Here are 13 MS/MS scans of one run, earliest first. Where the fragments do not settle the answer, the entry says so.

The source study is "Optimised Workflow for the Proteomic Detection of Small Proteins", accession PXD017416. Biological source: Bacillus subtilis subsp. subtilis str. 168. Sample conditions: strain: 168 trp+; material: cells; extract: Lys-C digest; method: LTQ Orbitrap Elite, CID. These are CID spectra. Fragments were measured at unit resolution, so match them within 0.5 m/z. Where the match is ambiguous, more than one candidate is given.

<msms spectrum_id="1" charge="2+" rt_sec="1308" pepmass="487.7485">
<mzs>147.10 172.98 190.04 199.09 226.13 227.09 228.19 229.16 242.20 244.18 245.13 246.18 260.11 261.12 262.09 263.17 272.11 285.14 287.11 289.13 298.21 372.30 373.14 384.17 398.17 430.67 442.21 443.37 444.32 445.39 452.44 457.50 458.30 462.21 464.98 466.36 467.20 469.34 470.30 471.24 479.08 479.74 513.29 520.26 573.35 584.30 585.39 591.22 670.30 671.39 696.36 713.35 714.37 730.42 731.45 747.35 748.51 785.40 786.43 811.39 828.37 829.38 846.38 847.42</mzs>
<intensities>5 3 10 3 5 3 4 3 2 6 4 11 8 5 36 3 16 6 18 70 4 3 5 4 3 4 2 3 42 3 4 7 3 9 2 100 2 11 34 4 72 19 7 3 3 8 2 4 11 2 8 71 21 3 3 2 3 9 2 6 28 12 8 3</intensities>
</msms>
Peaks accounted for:
ion	m/z
y1	147.10
y2	262.09
y4	462.21
y5	591.22
y6	747.35
b2	228.19
b3	384.17
b4	513.29
b5	584.30
b6	713.35
b7	828.37
y2-H2O	244.18
y3-H2O	373.14
y5-H2O++	287.11
y6-NH3	730.42
b6-NH3	696.36
b7-NH3	811.39
precursor-H2O++	479.08
b5 isotope	585.39
b6 isotope	714.37
b7 isotope	829.38
Suggested sequence: [Carbamyl]-AIREAEDK (prob. 0.85)
Monoisotopic mass: 973.4829 Da; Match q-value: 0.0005; Observed mass: 973.482 Da

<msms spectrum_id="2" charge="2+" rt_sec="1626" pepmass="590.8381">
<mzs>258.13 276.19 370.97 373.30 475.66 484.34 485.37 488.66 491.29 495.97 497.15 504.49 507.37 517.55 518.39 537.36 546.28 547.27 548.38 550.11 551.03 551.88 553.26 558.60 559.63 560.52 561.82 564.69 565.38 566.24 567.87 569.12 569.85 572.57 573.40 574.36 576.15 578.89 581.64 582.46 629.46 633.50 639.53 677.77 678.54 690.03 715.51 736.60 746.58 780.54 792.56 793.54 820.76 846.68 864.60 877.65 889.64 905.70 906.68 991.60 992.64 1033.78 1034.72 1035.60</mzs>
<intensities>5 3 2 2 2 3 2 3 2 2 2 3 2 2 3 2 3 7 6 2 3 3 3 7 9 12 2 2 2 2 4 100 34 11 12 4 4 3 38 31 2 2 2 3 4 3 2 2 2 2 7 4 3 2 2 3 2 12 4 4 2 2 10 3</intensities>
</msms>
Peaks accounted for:
ion	m/z
y2	276.19
y5	639.53
b5	629.46
b6	792.56
b7	905.70
b8	1034.72
y8-H2O	991.60
a7	877.65
precursor-H2O++	581.64
b6 isotope	793.54
b7 isotope	906.68
b8 isotope	1035.60
Suggested sequence: K[Carbamyl]RTLSYIEK (prob. 0.85)
Monoisotopic mass: 1179.6612 Da; Observed mass: 1179.662 Da

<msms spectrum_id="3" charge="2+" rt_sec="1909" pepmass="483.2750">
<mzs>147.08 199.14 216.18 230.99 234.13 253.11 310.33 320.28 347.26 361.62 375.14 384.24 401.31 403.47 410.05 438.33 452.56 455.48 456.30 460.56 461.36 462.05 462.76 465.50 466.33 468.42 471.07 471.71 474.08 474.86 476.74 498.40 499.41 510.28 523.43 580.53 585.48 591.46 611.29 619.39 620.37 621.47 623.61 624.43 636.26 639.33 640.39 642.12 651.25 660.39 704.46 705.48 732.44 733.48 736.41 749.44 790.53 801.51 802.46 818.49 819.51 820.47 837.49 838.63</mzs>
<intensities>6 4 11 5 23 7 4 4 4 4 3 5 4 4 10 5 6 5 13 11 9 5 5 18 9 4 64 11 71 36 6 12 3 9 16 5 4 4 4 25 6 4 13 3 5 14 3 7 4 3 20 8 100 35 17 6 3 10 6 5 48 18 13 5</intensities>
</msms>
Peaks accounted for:
ion	m/z
y1	147.08
y2	234.13
y3	347.26
y4	510.28
y5	639.33
y5++	320.28
b3	456.30
b4	619.39
b5	732.44
b6	819.51
y2-H2O	216.18
b3-H2O	438.33
b6-H2O	801.51
a5	704.46
precursor-H2O++	474.08
b4 isotope	620.37
y5 isotope	640.39
b5 isotope	733.48
b6 isotope	820.47
Suggested sequence: [Carbamidomethyl]-IREYISK (prob. 0.70)
Observed mass: 964.535 Da

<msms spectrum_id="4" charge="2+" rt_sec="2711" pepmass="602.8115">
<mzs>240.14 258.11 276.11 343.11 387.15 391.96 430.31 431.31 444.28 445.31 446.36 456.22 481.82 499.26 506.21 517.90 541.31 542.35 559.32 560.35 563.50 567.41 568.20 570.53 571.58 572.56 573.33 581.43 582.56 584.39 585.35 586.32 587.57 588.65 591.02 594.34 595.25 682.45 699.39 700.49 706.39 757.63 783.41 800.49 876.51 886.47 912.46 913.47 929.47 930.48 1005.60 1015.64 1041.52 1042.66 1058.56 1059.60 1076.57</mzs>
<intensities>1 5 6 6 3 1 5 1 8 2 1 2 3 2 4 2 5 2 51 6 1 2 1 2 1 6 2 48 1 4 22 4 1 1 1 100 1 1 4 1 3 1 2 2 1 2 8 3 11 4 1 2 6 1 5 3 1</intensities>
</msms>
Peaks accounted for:
ion	m/z
y2	276.11
y4	506.21
y6	706.39
b5	586.32
b6	699.39
b7	800.49
b8	929.47
b9	1058.56
y2-H2O	258.11
y3-H2O	387.15
b7-NH3	783.41
b8-NH3	912.46
b9-NH3	1041.52
b6 isotope	700.49
b8-NH3 isotope	913.47
b8 isotope	930.48
b9-NH3 isotope	1042.66
b9 isotope	1059.60
Suggested sequence: [Carbamyl]-REGLSLTEEK (prob. 0.85)
Monoisotopic mass: 1203.6095 Da; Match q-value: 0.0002; Observed mass: 1203.608 Da

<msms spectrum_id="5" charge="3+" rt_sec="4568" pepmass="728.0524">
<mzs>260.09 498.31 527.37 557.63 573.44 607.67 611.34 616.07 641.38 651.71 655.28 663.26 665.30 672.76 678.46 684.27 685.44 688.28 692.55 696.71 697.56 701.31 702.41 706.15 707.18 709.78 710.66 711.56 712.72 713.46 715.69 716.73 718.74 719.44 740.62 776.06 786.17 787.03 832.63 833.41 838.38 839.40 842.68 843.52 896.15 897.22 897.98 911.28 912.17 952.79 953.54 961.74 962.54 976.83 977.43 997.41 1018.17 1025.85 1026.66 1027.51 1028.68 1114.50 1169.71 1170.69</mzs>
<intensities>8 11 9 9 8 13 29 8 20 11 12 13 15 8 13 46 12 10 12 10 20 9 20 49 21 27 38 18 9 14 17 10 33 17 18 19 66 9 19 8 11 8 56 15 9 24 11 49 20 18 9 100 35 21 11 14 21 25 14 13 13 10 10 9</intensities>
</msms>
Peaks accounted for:
ion	m/z
y6	702.41
y10++	616.07
y11++	672.76
y13++	786.17
y14++	842.68
y15++	911.28
y17++	997.41
y17+++	665.30
y18++	1025.85
y18+++	684.27
b5	498.31
b6	611.34
b8	838.38
b13++	740.62
b14++	776.06
b15++	832.63
b16++	897.22
b18++	1018.17
b3 or y2	260.09
y16++ or b17++	961.74
Suggested sequence: MGATHIINIREQDALEEIK isolated at M+1 (prob. 0.98)
Monoisotopic mass: 2180.1260 Da; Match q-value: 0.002; Observed mass: 2181.135 Da (M+1 peak)

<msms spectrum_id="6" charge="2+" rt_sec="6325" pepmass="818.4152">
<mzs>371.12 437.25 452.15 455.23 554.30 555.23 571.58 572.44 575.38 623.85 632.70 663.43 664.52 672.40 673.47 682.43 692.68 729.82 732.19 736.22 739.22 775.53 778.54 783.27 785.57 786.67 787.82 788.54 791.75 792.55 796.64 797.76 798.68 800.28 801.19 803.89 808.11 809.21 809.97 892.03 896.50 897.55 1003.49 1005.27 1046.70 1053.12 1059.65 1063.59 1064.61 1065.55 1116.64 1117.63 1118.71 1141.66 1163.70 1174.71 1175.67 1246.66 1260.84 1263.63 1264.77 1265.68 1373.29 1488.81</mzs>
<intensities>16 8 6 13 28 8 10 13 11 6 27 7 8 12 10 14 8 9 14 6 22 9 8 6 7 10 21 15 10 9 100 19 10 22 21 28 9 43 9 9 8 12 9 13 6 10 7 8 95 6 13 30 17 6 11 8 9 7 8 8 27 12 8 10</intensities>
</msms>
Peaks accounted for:
ion	m/z
y5	575.38
y9	1064.61
y10	1163.70
y11	1264.77
b5	572.44
b10	1174.71
y6-H2O	672.40
y9-H2O	1046.70
y11-H2O	1246.66
y11-H2O++	623.85
b4-H2O	455.23
b5-H2O	554.30
precursor-H2O++	809.21
y9 isotope	1065.55
y11 isotope	1265.68
Suggested sequence: [Carbamyl]-NTITVPYNDLESVK (prob. 0.35)
Observed mass: 1634.816 Da

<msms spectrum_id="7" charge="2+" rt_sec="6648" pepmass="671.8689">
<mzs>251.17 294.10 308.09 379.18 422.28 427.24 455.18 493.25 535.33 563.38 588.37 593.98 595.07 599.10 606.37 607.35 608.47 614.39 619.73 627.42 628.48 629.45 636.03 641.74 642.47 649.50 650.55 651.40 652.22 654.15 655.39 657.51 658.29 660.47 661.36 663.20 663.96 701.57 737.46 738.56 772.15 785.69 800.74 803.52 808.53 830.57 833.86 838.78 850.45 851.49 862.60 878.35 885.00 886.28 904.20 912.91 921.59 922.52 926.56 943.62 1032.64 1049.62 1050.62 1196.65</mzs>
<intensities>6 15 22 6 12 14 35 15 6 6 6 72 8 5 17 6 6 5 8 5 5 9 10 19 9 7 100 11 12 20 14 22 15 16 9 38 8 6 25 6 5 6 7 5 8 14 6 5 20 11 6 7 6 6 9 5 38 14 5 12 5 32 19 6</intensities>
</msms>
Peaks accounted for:
ion	m/z
y4	535.33
y6	737.46
y7	850.45
y8	921.59
y9	1049.62
y10++	593.98
b4	493.25
b5	606.37
b7	808.53
b10	1196.65
b5-H2O	588.37
b6-NH3	660.47
b2 or y2	294.10
y3 or b3	422.28
precursor-H2O++	663.20
b5 isotope	607.35
b6-NH3 isotope	661.36
y6 isotope	738.56
y7 isotope	851.49
y8 isotope	922.52
y9 isotope	1050.62
Suggested sequence: [Carbamyl]-IHQAIAMIQFK (prob. 0.85)
Monoisotopic mass: 1341.7227 Da; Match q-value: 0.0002; Observed mass: 1341.723 Da

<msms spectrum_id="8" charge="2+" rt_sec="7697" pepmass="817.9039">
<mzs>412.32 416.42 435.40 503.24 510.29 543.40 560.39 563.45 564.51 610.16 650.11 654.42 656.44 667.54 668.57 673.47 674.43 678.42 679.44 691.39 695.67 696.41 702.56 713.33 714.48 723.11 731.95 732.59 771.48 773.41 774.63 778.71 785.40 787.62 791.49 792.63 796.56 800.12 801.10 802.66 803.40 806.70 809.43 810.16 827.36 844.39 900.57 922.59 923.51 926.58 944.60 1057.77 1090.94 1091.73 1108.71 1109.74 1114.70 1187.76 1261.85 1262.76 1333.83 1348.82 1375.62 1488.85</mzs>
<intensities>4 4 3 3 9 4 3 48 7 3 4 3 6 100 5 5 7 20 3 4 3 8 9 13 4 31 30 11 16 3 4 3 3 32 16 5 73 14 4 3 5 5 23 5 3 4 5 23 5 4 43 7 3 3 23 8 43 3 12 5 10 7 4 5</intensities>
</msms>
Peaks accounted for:
ion	m/z
y3	416.42
y4	563.45
y5	678.42
y6	791.49
y7	922.59
y8	1108.71
y10	1333.83
y10++	667.54
y11++	731.95
b5	713.33
b6	844.39
b10	1375.62
b11	1488.85
y11-H2O++	723.11
b4-NH3	510.29
b5-NH3	696.41
b6-NH3	827.36
y4 isotope	564.51
y5 isotope	679.44
b5 isotope	714.48
y6 isotope	792.63
y7 isotope	923.51
y8 isotope	1109.74
Suggested sequence: [Carbamyl]-EEPQWMLDFRLK (prob. 0.85)
Monoisotopic mass: 1633.7923 Da; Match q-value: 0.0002; Observed mass: 1633.793 Da

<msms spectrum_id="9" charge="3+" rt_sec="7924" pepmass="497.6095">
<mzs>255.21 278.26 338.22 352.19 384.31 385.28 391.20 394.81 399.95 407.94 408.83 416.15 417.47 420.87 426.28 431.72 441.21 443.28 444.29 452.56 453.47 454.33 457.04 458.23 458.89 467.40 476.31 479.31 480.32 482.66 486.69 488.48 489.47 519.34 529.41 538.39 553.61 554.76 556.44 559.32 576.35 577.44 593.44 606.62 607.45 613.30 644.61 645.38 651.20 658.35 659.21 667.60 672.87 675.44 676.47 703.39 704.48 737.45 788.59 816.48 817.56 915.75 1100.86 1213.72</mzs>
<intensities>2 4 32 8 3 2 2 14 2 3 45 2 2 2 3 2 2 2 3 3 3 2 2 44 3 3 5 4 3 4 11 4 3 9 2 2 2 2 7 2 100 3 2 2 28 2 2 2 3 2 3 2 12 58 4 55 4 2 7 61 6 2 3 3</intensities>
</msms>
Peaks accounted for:
ion	m/z
y2	278.26
y4	519.34
y5	576.35
y6	675.44
y6++	338.22
y7	788.59
y7++	394.81
b5	556.44
b6	703.39
b6++	352.19
b7	816.48
b7++	408.83
b8++	458.23
b9++	486.69
b11	1213.72
b11++	607.45
b12++	672.87
y5 isotope	577.44
y6 isotope	676.47
b6 isotope	704.48
b7 isotope	817.56
Suggested sequence: [Carbamyl]-DRAIGFLVGQIMK (prob. 0.70)
Observed mass: 1489.807 Da

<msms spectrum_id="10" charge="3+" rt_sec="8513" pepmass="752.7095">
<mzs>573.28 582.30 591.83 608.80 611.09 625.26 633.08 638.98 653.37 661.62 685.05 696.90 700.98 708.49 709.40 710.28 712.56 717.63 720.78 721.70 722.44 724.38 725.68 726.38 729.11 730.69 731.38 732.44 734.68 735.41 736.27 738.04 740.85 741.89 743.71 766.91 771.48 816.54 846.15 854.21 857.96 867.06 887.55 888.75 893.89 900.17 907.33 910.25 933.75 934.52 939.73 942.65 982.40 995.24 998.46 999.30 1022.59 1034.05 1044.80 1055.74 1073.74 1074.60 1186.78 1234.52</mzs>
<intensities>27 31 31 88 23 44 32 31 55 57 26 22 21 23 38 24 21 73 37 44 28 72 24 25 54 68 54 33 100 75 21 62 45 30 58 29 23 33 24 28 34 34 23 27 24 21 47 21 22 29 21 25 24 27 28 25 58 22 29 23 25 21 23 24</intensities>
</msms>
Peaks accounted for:
ion	m/z
y5	625.26
y6	724.38
y9	1022.59
y13++	743.71
b6	771.48
b7	934.52
b9++	582.30
b10	1234.52
b13++	766.91
b14++	816.54
b15++	867.06
b17++	998.46
b18++	1055.74
b9-H2O++	573.28
Suggested sequence: [Carbamyl]-DELRDVYQTAGQLVTVYDK (prob. 0.75)
Observed mass: 2255.107 Da

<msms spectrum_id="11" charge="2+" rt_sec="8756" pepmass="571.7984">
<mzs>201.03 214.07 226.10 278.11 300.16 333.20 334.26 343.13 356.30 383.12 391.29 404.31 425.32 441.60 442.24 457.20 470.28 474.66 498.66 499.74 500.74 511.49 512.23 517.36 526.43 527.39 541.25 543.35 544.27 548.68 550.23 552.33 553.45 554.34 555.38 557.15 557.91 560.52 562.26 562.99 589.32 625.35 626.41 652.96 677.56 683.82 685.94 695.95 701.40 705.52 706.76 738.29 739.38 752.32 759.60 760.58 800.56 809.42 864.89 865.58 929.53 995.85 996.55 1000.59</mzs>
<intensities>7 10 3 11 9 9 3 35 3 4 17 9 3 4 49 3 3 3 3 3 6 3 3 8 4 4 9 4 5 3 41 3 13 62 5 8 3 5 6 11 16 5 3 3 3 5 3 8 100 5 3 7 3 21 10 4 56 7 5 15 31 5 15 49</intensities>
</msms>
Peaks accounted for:
ion	m/z
y2	278.11
y3	391.29
y4	554.34
y5	701.40
y6	800.56
y7	929.53
y8	1000.59
b2	214.07
b3	343.13
b4	442.24
b5	589.32
b6	752.32
b7	865.58
b8	996.55
precursor-H2O++	562.99
y4 isotope	555.38
Suggested sequence: [Carbamyl]-VAEVFYIMK (prob. 0.90)
Monoisotopic mass: 1141.5842 Da; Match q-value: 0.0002; Observed mass: 1141.582 Da

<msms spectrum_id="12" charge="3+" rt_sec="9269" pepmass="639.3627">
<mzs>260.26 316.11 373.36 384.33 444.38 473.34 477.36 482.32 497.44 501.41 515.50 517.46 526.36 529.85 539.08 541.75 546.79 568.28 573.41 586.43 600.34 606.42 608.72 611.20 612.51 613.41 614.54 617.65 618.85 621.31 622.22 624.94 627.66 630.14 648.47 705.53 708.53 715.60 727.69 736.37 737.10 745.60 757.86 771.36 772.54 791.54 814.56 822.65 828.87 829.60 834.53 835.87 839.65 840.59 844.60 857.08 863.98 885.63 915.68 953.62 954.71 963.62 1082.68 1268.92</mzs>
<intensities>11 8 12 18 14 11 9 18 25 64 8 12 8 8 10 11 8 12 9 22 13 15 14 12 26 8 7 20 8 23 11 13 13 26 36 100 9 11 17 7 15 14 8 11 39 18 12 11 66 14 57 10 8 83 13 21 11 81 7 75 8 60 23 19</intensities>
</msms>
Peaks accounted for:
ion	m/z
y2	260.26
y3	373.36
y4	444.38
y5	501.41
y6	648.47
y7	705.53
y8	834.53
y9	963.62
y9++	482.32
y10++	539.08
b3	384.33
b4	497.44
b5	612.51
b7	840.59
b8	953.62
b8++	477.36
b9	1082.68
b9++	541.75
b10++	606.42
b12++	708.53
b13++	737.10
b14++	772.54
b15++	828.87
b16++	885.63
y10-H2O++	529.85
b7-H2O	822.65
b5 isotope	613.41
b8 isotope	954.71
Suggested sequence: [Carbamyl]-KIVLDDLIEEGFGALIK (prob. 0.65) or K[Carbamyl]IVLDDLIEEGFGALIK (prob. 0.15)
The doubt is over which residue is modified.
Observed mass: 1915.066 Da

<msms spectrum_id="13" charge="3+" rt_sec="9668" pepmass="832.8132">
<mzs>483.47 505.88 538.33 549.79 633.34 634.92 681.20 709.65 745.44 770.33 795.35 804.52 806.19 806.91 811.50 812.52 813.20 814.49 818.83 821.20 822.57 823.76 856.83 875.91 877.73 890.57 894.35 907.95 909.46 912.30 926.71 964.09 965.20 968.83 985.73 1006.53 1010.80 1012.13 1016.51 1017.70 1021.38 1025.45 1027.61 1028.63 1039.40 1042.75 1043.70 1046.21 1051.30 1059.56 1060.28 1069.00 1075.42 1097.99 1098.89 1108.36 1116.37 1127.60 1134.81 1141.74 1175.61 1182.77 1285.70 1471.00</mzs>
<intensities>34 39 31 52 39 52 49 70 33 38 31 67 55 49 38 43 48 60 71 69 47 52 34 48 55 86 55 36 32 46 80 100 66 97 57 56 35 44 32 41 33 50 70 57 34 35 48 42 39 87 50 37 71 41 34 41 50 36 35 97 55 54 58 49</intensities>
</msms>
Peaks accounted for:
ion	m/z
y8	890.57
y9	1027.61
y12++	634.92
y16++	821.20
b4	483.47
b6	709.65
b8	985.73
b9	1042.75
b10	1141.74
b12	1285.70
b17++	912.30
b18++	968.83
b19++	1025.45
b20++	1069.00
b22++	1175.61
y9 isotope	1028.63
Suggested sequence: [Carbamyl]-AVLRLLFEGVSGLAHSELLSLTK (prob. 0.65)
Observed mass: 2495.418 Da